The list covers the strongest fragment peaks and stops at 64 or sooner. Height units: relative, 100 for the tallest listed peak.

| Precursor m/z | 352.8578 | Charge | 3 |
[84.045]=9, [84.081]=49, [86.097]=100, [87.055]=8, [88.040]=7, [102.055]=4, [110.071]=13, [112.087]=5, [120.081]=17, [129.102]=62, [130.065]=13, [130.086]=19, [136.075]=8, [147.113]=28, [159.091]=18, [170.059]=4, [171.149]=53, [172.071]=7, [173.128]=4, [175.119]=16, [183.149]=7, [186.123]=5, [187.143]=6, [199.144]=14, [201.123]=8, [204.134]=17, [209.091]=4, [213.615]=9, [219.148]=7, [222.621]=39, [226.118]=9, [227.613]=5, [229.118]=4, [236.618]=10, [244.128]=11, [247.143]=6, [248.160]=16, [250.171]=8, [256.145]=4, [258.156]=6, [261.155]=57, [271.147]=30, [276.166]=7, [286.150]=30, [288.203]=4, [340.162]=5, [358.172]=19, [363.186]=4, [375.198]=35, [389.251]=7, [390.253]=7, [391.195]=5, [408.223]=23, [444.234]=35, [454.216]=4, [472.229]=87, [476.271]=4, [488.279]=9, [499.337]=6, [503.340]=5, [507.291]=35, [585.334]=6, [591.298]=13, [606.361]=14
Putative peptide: REWPINGGK
ID confidence: 99%
Elemental formula: C47H73N15O13
Calculated monoisotopic mass: 1055.5512 Da
Mass error: +0.3 ppm
Intensity explained: 59%
Order not fixed by the main ion series: R1-E2
Peak annotations: 147.113: y1; 204.134: y2; 261.155: y3; 375.198: y4; 488.279: y5; 585.334: y6; 286.150: b2; 472.229: b3; 236.618: b3^2+; 129.102: y1-18; 130.086: y1-17; 186.123: y2-18; 244.128: y3-17; 358.172: y4-17; 454.216: b3-18; 227.613: b3-18^2+; 258.156: a2; 444.234: a3; 172.071: internal NG; 84.045: immonium E-18; 84.081: immonium K-17; 86.097: immonium L/I; 87.055: immonium N; 102.055: immonium E; 112.087: immonium R-17; 159.091: immonium W

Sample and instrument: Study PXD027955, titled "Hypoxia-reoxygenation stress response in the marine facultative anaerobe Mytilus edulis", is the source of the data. The biological source of the sample is Mytilus edulis. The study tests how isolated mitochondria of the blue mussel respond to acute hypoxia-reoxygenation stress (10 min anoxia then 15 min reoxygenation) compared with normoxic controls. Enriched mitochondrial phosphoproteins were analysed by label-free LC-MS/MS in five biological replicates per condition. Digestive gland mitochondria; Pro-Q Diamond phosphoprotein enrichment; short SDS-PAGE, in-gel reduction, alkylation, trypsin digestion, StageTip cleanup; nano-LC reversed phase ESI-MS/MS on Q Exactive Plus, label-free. Enzyme: trypsin.